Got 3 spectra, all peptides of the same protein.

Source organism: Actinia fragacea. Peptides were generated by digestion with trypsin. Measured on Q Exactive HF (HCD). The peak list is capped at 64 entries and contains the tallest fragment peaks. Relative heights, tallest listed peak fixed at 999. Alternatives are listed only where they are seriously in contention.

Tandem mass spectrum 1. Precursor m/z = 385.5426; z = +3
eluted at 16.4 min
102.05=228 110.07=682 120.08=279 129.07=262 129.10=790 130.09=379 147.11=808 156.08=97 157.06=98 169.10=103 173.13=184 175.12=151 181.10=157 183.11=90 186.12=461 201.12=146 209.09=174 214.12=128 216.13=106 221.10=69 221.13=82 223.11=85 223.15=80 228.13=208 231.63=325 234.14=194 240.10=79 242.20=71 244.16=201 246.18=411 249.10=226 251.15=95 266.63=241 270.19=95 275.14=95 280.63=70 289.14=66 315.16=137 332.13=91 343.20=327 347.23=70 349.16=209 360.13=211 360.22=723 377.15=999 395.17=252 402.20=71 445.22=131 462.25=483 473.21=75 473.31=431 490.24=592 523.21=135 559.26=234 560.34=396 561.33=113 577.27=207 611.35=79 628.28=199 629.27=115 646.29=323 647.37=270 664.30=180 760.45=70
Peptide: EQHISSLNVK
How sure: very high, 99%
Lower-ranked matches: none
Marked peaks: a1 = 102.05, imm. H = 110.07, y1-H2O = 129.10, y1-NH3 = 130.09, y1 = 147.11, IS-CO internal = 173.13, IS-H2O internal = 183.11, NV-CO internal = 186.12, IS internal = 201.12, NV internal = 214.12, HI-CO internal = 223.15, LN internal = 228.13, b2-H2O = 240.10, y2 = 246.18, HI internal = 251.15, b5-H2O++ = 289.14, SLN internal = 315.16, y3-NH3 = 343.20, y3 = 360.22, b3-H2O = 377.15, b3 = 395.17, SSLN internal = 402.20, y4 = 473.31, b4-H2O = 490.24, y5 = 560.34, b5-H2O = 577.27, y6 = 647.37, b6-H2O = 664.30, y7 = 760.45

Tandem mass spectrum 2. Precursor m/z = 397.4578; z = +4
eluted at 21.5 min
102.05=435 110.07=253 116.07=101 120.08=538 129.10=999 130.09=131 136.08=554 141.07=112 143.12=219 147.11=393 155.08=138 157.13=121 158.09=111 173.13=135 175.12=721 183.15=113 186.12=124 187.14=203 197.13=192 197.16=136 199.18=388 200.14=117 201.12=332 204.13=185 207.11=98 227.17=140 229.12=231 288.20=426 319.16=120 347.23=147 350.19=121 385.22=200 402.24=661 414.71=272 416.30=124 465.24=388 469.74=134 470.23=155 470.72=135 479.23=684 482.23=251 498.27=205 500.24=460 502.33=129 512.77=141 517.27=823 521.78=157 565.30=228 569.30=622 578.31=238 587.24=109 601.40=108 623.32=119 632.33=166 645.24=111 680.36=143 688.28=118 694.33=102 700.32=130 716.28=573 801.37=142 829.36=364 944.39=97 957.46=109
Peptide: KLADRDEEIDNLR
How sure: very high, 99%
Lower-ranked matches: none
Marked peaks: imm. E = 102.05, y1-NH3 = 158.09, y1 = 175.12, y2 = 288.20, b6++ = 350.19, y3-NH3 = 385.22, y3 = 402.24, b7++ = 414.71, b8-NH3++ = 470.72, b8++ = 479.23, y4-NH3 = 500.24, y4 = 517.27, b8 = 957.46

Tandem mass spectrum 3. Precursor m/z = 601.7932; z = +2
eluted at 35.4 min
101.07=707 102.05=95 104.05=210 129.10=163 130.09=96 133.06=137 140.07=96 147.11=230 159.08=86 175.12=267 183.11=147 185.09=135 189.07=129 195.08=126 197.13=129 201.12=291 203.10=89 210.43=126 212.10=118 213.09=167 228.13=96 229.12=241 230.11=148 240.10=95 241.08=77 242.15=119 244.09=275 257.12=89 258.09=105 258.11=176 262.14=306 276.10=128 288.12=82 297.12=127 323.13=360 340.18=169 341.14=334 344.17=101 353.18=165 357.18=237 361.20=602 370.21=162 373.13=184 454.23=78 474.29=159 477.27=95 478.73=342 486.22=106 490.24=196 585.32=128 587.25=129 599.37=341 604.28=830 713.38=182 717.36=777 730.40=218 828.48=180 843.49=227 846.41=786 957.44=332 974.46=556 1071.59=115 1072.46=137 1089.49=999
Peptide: IDQEINEWR
How sure: very high, 99%
Lower-ranked matches: none
Marked peaks: imm. Q = 101.07, imm. E = 102.05, y1 = 175.12, a2 = 201.12, IN internal = 228.13, b2 = 229.12, QE-CO internal = 230.11, QE-H2O internal = 240.10, DQ internal = 244.09, QE internal = 258.11, y2-NH3 = 344.17, b3 = 357.18, y2 = 361.20, DQE internal = 373.13, y7-H2O++ = 478.73, b4 = 486.22, y3 = 490.24, y4-NH3 = 587.25, y4 = 604.28, y5 = 717.36, y6 = 846.41, y7-NH3 = 957.44, y7 = 974.46, y8-NH3 = 1072.46, y8 = 1089.49

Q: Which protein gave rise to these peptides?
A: Myosin heavy chain, striated muscle-like isoform X1 (LOC116299520, A0A6P8IE54, Actinia tenebrosa).